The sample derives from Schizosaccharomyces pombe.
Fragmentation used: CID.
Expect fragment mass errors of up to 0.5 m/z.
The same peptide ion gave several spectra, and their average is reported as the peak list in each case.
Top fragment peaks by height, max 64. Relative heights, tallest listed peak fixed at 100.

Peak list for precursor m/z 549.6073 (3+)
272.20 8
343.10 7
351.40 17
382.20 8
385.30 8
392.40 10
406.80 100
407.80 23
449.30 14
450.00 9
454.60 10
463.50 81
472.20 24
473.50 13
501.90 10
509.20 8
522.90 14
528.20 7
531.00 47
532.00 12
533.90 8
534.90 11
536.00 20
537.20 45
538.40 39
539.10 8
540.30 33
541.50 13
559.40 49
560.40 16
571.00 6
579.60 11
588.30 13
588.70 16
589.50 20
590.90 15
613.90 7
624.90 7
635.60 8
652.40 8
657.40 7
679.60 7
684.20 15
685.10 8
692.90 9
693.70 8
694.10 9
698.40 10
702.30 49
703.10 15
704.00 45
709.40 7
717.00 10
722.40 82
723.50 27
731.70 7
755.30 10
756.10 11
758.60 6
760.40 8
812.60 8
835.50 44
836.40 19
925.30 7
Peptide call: HDFHFQLYSSLPR
Reliability: 0.99
Modifications: none
Theoretical neutral mass: 1645.8001 Da
From protein: UBX domain-containing protein 10 (ucp10, O74498)
Taxon: Schizosaccharomyces pombe
Labelled peaks: 272.20 (y2), 385.30 (y3), 472.20 (y4), 559.40 (y5), 722.40 (y6), 835.50 (y7), 755.30 (y12^2), 537.20 (b4), 684.20 (b5), 406.80 (b6^2), 925.30 (b7), 463.50 (b7^2), 588.30 (b9^2), 382.20 (b3-H2O), 509.20 (a4), 560.40 (y5 iso1), 685.10 (b5 iso1), 723.50 (y6 iso1), 836.40 (y7 iso1)